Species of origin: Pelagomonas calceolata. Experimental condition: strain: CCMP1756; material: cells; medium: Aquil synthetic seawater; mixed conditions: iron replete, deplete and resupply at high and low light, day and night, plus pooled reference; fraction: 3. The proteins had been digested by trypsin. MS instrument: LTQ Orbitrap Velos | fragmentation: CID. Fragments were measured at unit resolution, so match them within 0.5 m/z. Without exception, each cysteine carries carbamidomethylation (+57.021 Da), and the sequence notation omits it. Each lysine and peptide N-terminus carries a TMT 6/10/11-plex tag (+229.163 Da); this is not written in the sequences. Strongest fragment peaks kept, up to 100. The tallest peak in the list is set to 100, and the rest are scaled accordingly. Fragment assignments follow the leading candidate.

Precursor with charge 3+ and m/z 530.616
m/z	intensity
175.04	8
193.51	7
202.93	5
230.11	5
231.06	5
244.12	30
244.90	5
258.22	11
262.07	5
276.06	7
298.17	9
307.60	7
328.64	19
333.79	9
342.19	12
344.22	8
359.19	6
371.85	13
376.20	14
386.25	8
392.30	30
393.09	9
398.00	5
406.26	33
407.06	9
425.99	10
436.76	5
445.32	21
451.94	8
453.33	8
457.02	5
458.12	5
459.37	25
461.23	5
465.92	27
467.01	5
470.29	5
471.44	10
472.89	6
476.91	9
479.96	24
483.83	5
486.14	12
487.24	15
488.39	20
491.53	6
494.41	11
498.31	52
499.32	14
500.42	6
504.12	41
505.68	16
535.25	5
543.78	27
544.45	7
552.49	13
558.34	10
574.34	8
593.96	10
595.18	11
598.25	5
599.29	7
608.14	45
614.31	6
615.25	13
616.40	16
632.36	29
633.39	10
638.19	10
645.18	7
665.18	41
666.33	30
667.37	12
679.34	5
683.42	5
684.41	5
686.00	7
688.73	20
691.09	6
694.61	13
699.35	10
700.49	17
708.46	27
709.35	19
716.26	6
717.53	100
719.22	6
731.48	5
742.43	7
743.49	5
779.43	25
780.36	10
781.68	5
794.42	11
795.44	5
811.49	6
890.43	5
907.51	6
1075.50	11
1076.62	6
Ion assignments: 175.04 is y(1), 258.22 is b(2)^2, 262.07 is y(2), 342.19 is b(4)^2, 359.19 is y(3)-17, 376.20 is y(3), 386.25 is b(1), 406.26 is b(5)^2, 479.96 is b(6)^2, 487.24 is y(4)-17 or a(2), 498.31 is b(2)-17, 499.32 is b(2)-17 M+1, 504.12 is y(4), 543.78 is b(7)^2, 608.14 is b(8)^2, 632.36 is y(5), 633.39 is y(5) M+1, 665.18 is b(9)^2, 683.42 is b(4), 708.46 is b(10)^2, 779.43 is y(6), 780.36 is y(6) M+1, 811.49 is b(5), 907.51 is y(7), 1075.50 is y(9), 1076.62 is y(9) M+1
Likeliest peptide: REPAQFQQNSR
Probability correct: 0.99
Also possible: nothing close
Formula: C64[13C]4H109N22[15N]O21 | Theoretical neutral mass: 1588.8273 Da | Intensity explained: 37% | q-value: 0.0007 | Source protein: RNA helicase (PECAL_5P15810, A0A8J2SZY8) | Species: Pelagomonas calceolata | Neutral mass: 1588.826 Da | Order not fixed by the main ion series: P3-A4